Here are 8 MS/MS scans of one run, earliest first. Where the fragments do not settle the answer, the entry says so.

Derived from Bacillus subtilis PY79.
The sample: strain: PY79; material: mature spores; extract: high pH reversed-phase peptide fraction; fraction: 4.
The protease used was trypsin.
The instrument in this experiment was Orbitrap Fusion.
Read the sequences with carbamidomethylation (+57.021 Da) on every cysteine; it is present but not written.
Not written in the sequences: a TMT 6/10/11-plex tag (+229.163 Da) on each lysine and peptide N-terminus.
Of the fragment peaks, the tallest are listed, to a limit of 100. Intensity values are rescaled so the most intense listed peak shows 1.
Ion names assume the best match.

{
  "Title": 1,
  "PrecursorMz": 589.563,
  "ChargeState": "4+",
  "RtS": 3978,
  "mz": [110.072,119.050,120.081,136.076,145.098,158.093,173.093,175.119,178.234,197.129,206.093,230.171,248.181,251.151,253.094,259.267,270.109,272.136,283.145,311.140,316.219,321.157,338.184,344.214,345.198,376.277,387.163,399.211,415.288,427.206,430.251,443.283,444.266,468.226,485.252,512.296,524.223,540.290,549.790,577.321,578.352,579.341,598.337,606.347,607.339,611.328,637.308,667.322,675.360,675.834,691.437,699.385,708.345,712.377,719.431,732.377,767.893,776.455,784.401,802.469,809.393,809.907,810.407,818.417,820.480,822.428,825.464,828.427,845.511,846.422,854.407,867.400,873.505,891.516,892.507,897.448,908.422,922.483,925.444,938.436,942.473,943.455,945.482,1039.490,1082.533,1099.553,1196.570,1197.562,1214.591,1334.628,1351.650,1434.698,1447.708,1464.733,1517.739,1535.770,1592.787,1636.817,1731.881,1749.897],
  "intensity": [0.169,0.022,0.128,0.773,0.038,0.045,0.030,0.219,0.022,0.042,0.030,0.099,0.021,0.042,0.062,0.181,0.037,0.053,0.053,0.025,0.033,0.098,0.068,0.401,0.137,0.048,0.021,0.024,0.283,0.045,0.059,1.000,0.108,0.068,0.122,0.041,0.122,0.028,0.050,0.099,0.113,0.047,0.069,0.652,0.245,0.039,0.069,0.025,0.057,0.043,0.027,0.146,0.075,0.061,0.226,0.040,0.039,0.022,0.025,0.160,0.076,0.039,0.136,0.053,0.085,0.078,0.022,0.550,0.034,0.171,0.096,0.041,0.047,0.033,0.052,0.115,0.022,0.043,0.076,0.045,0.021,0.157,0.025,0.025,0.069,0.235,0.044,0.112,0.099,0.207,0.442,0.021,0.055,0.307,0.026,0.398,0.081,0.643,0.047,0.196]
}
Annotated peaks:
immonium H 110.07
immonium F 120.08
immonium Y 136.08
int TA-28 145.10
y_1-17 158.09
int TA 173.09
y_1 175.12
intact tag 230.17
int LH 251.15
int HD 253.09
int DR 272.14
int FY-28 283.15
int FY 311.14
a_1 316.22
y_2-17 321.16
y_2 338.18
b_1 344.21
int DRN[+0.9840] 387.16
a_2 415.29
b_2 443.28
y_3-17 468.23
y_3 485.25
int HDRN[+0.9840] 524.22
a_3 578.35
y_4 598.34
b_3 606.35
y_10-18(2+) 667.32
a_4 691.44
y_5 699.39
b_4 719.43
b_5-18 802.47
y_13-18(2+) 809.91
b_5 820.48
y_6 828.43
b_6-18 873.51
b_6 891.52
y_7-18 925.44
y_7 943.46
y_8-17 1082.53
y_8 1099.55
y_9-18 1196.57
y_9-17 1197.56
y_9 1214.59
y_10-17 1334.63
y_10 1351.65
y_11-17 1447.71
y_11 1464.73
y_12 1535.77
y_13 1636.82
y_14-18 1731.88
y_14 1749.90
Likeliest peptide: NVYLTALHDRN[+0.9840]ETLFYR, 99%

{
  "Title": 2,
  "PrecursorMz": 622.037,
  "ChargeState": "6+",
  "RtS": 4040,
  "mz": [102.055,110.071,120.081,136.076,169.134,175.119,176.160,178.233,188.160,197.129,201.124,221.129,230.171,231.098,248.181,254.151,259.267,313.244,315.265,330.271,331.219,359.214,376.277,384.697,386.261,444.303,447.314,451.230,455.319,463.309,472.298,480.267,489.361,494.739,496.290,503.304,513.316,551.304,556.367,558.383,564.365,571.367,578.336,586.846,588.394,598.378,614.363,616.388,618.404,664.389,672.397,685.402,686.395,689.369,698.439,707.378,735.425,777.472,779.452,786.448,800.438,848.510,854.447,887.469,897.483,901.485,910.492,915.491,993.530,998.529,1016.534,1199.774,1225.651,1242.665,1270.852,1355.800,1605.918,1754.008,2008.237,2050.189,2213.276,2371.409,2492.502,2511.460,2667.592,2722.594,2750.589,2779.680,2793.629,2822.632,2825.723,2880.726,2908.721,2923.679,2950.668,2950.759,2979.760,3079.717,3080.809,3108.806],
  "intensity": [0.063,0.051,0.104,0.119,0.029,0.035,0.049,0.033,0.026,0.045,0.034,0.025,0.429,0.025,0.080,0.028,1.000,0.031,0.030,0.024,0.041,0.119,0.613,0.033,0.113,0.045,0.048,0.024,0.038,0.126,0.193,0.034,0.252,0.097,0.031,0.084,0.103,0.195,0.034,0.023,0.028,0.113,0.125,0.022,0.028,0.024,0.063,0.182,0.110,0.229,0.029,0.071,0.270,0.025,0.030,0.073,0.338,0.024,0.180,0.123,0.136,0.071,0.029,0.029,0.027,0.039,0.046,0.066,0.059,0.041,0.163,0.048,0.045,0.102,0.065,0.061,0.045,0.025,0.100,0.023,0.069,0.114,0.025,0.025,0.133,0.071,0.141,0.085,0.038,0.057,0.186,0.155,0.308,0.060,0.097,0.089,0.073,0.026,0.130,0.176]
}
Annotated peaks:
immonium E 102.06
intact tag 230.17
a_1 331.22
b_1 359.21
y_1 376.28
a_2 444.30
b_2 472.30
y_2 489.36
int TPK 556.37
b_3 571.37
y_3 618.40
b_4 686.40
b_5 800.44
b_6 901.49
b_7 998.53
b_8 1355.80
y_15 2371.41
b_17 2779.68
y_17 2825.72
a_18 2880.73
b_18 2908.72
b_19 2979.76
a_20 3080.81
b_20 3108.81
Likeliest peptide: ELVDNTPKPLKEGIAKEEAEELK with an M+1 precursor, 99%

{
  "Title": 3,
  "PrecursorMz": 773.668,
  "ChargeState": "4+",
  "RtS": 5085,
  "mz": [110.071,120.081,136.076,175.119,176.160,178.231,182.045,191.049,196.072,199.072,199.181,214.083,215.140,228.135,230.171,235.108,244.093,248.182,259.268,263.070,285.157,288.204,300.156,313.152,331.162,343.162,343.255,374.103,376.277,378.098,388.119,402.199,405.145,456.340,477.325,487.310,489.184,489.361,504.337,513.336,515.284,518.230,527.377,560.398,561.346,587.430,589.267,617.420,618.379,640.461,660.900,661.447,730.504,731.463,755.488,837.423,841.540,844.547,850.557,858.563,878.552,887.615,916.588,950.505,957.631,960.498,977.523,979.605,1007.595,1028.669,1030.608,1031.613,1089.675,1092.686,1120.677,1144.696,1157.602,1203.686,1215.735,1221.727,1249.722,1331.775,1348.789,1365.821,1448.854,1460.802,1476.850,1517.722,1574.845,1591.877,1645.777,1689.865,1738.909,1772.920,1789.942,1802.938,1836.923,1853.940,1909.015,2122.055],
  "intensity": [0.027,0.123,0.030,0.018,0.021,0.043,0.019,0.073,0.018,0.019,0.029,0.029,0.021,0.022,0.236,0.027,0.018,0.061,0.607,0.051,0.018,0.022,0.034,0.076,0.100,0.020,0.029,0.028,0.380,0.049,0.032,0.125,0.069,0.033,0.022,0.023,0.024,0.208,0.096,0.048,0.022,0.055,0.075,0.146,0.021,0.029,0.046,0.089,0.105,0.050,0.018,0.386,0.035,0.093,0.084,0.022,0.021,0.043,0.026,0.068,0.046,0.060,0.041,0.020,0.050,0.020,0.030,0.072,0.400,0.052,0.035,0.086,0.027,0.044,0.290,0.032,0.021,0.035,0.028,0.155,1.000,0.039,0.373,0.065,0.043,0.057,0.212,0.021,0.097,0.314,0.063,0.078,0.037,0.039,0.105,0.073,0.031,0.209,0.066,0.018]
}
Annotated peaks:
intact tag 230.17
b_1 343.26
y_1 376.28
b_2 456.34
b_3 527.38
b_4 640.46
b_5 755.49
y_6-17 960.50
y_6 977.52
b_9-18 1157.60
y_8 1203.69
y_10 1460.80
y_12 1689.87
y_13 1802.94
Likeliest peptide: LIAIDM[+15.9949]DGTLLNDEQLISDENRK with an M+1 precursor, 90%

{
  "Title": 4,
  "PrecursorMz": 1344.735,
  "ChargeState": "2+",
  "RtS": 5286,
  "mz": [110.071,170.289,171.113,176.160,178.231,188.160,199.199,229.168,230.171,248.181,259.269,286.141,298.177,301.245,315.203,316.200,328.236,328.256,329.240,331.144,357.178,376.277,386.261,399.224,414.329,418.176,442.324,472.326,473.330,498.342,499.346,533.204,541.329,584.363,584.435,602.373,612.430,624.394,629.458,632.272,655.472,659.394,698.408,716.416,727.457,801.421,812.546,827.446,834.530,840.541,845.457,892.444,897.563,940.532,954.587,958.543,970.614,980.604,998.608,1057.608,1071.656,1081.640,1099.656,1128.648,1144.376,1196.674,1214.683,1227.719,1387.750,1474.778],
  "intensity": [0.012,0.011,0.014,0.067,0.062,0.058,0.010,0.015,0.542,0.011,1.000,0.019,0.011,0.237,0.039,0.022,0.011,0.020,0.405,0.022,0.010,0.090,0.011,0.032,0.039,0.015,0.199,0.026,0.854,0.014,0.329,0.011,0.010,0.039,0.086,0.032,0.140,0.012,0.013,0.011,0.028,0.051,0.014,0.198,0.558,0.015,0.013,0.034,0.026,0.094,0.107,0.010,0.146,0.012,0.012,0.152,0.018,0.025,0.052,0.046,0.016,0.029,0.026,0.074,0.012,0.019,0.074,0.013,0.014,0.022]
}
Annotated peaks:
int IG 171.11
intact tag 230.17
int GID 286.14
a_1 301.25
b_1 329.24
int CVA 331.14
int LEGG 357.18
y_1 376.28
int IGID 399.22
a_2 414.33
int SCVA 418.18
b_2 442.32
y_2 473.33
b_3 499.35
y_3-18 584.36
a_4 584.44
y_3 602.37
b_4 612.43
y_4 659.39
y_5-18 698.41
y_5 716.42
b_5 727.46
a_6 812.55
y_6-18 827.45
b_6 840.54
y_6 845.46
b_7 897.56
y_7-18 940.53
y_7 958.54
a_8 970.61
b_8-18 980.60
b_8 998.61
y_8 1057.61
b_9-18 1081.64
b_9 1099.66
y_9 1128.65
b_10-18 1196.67
b_10 1214.68
y_10 1227.72
y_11 1387.75
y_12 1474.78
Likeliest peptide: VIGIDLGTTN[+0.9840]SCVAVLEGGEPK, 85% or VIGIDLGTTNSCVAVLEGGEPK with an M+1 precursor, 5%
A deamidated peptide is hard to tell from a heavier isotope of the unmodified one.

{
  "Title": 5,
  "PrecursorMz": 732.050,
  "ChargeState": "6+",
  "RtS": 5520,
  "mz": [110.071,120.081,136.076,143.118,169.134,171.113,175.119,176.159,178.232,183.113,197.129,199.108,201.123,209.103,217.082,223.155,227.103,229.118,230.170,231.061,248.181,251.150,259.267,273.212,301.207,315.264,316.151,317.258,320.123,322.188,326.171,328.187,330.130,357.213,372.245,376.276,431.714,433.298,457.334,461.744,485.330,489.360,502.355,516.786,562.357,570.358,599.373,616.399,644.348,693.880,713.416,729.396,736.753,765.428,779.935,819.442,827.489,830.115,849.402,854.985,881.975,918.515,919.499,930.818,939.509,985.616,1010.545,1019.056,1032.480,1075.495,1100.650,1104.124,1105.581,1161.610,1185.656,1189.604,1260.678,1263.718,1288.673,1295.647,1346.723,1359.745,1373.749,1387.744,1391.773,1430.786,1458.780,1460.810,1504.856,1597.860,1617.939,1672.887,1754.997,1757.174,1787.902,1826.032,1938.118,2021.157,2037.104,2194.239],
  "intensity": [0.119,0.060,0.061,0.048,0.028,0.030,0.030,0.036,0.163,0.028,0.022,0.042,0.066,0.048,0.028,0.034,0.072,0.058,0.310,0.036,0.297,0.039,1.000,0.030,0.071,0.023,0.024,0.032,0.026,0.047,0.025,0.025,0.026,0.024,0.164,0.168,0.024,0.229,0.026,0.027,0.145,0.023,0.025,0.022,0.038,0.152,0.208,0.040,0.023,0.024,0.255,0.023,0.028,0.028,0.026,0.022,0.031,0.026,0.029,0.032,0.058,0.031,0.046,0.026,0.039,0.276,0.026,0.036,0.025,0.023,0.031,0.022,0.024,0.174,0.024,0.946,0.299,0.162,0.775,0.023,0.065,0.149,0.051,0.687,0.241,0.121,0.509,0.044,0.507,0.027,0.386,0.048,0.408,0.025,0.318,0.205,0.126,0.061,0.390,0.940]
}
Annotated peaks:
y_1 175.12
intact tag 230.17
a_1 273.21
b_1 301.21
a_3 457.33
b_3 485.33
b_4 599.37
b_5 713.42
y_12 1387.74
Likeliest peptide: ALANNPKVLLCDEATSALDPQTTDSILDLLSDINER with an M+3 precursor, 35% or ALANNPKVLLCDEATSALDPQ[+0.9840]TTDSILDLLSDINER with an M+2 precursor, 20%
A deamidated peptide is hard to tell from a heavier isotope of the unmodified one.

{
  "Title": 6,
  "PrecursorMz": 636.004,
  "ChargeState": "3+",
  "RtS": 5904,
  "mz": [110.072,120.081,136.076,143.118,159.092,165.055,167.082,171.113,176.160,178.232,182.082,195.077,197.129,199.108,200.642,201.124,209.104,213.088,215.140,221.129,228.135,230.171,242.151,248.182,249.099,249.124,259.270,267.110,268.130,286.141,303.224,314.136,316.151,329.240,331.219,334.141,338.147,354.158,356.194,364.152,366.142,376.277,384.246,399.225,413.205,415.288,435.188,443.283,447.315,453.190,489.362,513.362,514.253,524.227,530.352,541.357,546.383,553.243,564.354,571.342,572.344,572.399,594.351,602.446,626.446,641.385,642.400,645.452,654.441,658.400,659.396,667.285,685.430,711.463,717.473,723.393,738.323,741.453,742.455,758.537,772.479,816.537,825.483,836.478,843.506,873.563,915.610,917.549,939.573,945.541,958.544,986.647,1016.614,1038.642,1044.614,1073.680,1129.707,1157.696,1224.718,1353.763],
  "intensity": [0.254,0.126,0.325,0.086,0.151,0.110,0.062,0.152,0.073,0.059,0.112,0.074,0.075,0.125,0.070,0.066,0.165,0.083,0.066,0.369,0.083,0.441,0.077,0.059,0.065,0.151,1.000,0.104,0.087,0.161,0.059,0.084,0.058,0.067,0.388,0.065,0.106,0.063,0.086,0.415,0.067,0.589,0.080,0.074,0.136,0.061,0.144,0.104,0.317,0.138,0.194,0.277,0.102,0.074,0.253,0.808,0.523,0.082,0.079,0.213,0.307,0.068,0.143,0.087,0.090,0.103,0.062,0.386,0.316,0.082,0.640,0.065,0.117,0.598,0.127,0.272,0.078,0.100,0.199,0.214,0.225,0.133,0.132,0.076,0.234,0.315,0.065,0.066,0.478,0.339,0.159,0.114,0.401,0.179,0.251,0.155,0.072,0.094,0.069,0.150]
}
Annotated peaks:
immonium H 110.07
immonium Y 136.08
immonium W 159.09
y_1 182.08
intact tag 230.17
int GLD 286.14
a_1 303.22
b_1 331.22
int EHA 338.15
int LGLD 399.23
int WEH 453.19
a_3 513.36
int WEHA 524.23
b_3 541.36
y_4 553.24
a_4 626.45
b_4 654.44
b_5 711.46
b_7 939.57
b_8 1038.64
b_9 1224.72
b_10 1353.76
Likeliest peptide: TPILGLDVWEHAYY, 99%

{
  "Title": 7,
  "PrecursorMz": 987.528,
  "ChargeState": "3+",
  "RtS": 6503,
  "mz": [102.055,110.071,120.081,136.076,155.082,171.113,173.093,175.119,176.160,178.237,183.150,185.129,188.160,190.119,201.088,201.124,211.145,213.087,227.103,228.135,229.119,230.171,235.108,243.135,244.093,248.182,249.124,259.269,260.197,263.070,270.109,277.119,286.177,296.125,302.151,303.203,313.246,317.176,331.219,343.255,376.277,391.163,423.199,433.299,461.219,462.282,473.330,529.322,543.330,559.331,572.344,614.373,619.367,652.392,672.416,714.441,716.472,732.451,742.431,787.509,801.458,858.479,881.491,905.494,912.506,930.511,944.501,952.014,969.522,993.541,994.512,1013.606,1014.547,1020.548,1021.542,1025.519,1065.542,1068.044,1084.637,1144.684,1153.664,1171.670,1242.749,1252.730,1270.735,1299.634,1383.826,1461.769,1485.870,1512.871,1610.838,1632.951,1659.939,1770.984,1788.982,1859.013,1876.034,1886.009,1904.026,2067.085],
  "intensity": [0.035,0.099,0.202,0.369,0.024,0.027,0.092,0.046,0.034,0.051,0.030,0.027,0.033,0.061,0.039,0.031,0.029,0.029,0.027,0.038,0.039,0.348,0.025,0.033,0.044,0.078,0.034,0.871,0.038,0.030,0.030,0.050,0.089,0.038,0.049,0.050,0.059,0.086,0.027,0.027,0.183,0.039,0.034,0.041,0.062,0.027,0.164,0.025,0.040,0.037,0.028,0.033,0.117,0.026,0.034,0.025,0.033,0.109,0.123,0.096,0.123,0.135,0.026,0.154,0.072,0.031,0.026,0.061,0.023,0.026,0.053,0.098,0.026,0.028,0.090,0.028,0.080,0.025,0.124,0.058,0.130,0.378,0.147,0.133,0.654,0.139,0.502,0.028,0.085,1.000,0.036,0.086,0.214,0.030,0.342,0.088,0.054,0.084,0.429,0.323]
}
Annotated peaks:
immonium E 102.06
immonium F 120.08
immonium Y 136.08
intact tag 230.17
y_1 376.28
b_4 614.37
y_3 652.39
a_5 714.44
b_5 742.43
b_6 905.49
y_5 912.51
Likeliest peptide: AIEAQYPDTVLWETVTPYFEK with an M+2 precursor, 40%

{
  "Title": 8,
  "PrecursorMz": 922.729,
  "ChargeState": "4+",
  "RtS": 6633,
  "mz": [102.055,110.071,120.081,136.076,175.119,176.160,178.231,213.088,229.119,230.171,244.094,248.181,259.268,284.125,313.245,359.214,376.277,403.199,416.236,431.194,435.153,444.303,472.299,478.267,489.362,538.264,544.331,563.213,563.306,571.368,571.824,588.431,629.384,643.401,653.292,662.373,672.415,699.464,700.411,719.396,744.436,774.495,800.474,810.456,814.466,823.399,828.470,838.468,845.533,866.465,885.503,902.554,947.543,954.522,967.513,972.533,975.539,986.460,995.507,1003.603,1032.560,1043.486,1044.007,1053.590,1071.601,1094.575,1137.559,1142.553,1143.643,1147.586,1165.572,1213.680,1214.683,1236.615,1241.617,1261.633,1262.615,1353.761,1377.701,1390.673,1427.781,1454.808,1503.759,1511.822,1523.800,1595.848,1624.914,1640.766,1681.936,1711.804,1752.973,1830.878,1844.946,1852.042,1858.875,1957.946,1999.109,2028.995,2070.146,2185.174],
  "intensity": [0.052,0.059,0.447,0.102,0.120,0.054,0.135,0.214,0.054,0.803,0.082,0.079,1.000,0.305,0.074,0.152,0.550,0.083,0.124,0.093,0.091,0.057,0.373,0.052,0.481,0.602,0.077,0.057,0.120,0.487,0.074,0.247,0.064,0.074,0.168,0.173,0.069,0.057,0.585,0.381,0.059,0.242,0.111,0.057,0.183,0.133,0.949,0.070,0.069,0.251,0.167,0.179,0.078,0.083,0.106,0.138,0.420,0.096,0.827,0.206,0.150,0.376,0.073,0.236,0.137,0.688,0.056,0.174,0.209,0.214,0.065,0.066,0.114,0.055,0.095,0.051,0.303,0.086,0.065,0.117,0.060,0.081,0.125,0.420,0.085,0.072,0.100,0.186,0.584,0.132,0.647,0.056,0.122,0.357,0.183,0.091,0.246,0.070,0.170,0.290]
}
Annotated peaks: none made
Likeliest peptide: not identified